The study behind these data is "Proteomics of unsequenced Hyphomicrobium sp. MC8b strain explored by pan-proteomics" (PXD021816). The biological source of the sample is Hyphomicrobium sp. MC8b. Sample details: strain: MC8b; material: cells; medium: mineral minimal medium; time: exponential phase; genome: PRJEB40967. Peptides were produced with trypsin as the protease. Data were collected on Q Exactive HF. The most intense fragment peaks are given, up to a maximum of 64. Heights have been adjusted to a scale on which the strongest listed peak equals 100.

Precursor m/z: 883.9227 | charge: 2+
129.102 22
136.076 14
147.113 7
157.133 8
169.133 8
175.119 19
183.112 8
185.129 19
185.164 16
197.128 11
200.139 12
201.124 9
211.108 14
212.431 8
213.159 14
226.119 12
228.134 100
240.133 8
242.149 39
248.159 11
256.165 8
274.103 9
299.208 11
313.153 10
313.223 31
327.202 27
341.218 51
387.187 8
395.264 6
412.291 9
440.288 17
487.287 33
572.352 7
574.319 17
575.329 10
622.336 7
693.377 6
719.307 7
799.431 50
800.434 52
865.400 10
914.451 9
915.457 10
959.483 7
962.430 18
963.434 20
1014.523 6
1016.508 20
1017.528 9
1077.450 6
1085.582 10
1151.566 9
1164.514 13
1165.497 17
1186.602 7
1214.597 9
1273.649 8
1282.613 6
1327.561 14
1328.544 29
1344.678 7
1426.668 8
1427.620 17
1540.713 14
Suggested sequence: VQIVYSDGSVWNEDR (near certain, 99%)
Molecular formula: C77H115N21O27
Calculated monoisotopic mass: 1765.8271 Da
Precursor mass error: +2.1 ppm
Bond coverage: 8 of 14
Protein match: DUF2541 domain-containing protein (SAMN04488557_3107, A0A1I7NRN2)
Observed mass: 1765.831 Da
Specificity: one end was not made by the enzyme
Residues whose order the peaks leave open: V1-Q2, G8-V10, W11-D14
Ion assignments: 175.119: y1, 719.307: y5, 962.430: y8, 1077.450: y9, 1164.514: y10, 1327.561: y11, 228.134: b2, 341.218: b3, 440.288: b4, 211.108: b2-NH3, 200.139: a2, 313.223: a3, 412.291: a4, 136.076: imm(Y), 963.434: y8 isotope